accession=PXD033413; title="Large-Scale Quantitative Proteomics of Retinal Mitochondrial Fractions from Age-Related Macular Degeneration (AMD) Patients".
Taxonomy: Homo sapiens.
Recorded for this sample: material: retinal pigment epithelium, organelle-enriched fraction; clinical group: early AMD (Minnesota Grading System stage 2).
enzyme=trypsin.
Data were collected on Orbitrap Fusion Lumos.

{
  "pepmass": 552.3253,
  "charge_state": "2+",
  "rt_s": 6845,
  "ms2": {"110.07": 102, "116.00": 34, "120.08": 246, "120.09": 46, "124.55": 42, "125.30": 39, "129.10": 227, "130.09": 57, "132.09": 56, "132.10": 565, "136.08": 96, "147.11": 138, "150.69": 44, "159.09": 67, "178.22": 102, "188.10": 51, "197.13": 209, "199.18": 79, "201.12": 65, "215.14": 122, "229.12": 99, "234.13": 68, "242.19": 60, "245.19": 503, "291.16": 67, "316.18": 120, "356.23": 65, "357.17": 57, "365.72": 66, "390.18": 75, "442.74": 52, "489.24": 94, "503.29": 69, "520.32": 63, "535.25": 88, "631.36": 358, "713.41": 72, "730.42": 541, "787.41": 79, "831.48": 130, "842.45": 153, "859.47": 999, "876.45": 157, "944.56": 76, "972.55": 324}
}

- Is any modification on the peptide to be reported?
  No, nothing to report.

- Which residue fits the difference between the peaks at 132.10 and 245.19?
  They sit 113.09 apart, and that matches leucine or isoleucine (L/I) (residue mass 113.08).

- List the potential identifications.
  KLNFQVELL
Reliability: 0.99

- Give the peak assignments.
  132.10 (y1); 245.19 (y2); 242.19 (b2); 356.23 (b3); 503.29 (b4); 631.36 (b5); 316.18 (b5(2+)); 730.42 (b6); 365.72 (b6(2+)); 859.47 (b7); 972.55 (b8); 713.41 (b6-NH3); 842.45 (b7-NH3); 831.48 (a7); 944.56 (a8); 201.12 (internal VE-CO); 229.12 (internal VE); 357.17 (internal QVE); 390.18 (internal NFQ); 489.24 (internal NFQV); 120.08 (imm. F)